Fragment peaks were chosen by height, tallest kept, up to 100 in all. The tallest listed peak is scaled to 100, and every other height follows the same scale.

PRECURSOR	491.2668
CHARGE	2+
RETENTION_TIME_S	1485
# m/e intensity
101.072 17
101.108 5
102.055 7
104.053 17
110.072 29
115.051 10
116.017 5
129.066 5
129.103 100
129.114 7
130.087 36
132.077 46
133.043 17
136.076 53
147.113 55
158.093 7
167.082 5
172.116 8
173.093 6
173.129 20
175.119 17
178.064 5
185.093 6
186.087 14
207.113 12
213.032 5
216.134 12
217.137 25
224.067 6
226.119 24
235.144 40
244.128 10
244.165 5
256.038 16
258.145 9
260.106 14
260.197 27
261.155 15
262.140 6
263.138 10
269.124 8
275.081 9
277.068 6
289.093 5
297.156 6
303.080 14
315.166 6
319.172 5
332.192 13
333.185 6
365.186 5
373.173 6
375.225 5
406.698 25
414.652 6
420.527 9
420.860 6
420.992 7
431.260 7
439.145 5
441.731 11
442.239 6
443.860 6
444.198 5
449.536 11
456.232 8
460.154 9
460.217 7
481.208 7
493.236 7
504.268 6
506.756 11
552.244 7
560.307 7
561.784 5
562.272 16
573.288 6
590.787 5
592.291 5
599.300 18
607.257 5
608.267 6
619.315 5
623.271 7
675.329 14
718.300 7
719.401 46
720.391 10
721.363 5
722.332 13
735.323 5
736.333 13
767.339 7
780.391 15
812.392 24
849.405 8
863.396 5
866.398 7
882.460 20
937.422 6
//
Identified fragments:
- 129.103: y1-H2O
- 147.113: y1
- 136.076: immonium Y
- 719.401: y6
- 235.144: a2
- 130.087: y1-NH3
- 260.197: y2
- 882.460: y7
- 722.332: b6
- 441.731: y7 2+
- 263.138: b2
- 102.055: immonium E
- 373.173: KED internal
- 504.268: y4
- 375.225: y3
- 101.108: immonium K
Possible identities:
1. VYSKEDLK [confident, 99%]
PTMs: none; Calculated monoisotopic mass: 980.5179 Da; Error: +1.2 ppm; Share of listed intensity explained: 34%; Bond coverage: 6 of 7; Protein match: Protein-arginine deiminase type-2 (PADI2, Q9Y2J8); Protein's organism: Homo sapiens; Measured neutral mass: 980.519 Da; Order taken from the database: S3-K4

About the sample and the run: The sample is from Homo sapiens. Sample details: material: brain tissue; clinical group: idiopathic Parkinson's disease. Proteins were subjected to digestion with trypsin. Instrument: Q Exactive HF; fragmentation: HCD.